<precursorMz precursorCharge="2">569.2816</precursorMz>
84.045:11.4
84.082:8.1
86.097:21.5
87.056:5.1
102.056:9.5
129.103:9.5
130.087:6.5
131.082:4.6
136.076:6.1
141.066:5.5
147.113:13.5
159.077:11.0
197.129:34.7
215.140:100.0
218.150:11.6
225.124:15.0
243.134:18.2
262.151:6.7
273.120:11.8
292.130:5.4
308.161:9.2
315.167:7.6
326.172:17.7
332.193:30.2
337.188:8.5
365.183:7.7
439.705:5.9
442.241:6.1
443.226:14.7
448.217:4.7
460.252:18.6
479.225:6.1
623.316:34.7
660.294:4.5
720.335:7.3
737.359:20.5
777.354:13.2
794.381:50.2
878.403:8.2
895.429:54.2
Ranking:
  ELTGNYQNAK: 99%
PTMs: none; Error: +2.1 ppm; Matched intensity: 89%; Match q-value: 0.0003; From protein: OmpA family protein (PBR_0350, D8DY01); Order not shown by the fragments: E1-L2
Assigned peaks: y1 (147.11), y2 (218.15), y3 (332.19), y4 (460.25), y5 (623.32), y6 (737.36), y7 (794.38), y8 (895.43), y8^2+ (448.22), b2 (243.13), y1-H2O (129.10), y1-NH3 (130.09), y3-NH3 (315.17), y4-H2O (442.24), y4-NH3 (443.23), y6-NH3 (720.34), y7-NH3 (777.35), y8-NH3 (878.40), y8-NH3^2+ (439.71), b2-H2O (225.12), b3-H2O (326.17), b6-H2O (660.29), a1 (102.06), a2 (215.14), internal TG-CO (131.08), internal TG-H2O (141.07), internal TG (159.08), internal TGN (273.12), internal YQ (292.13), imm(E-H2O) (84.05), imm(K-NH3) (84.08), imm(L/I) (86.10), imm(N) (87.06), imm(Y) (136.08)

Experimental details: Sample: Segatella baroniae B14. Protein extraction, SDS-PAGE, in-gel tryptic digest, STAGE tips; nano-LC (C18, 110 min gradient) on Q Exactive HF-X, label-free quantification with MaxQuant. Experimental condition: strain: B14; material: cells; medium: M2-B. The digest was prepared with trypsin. Fragmented using HCD.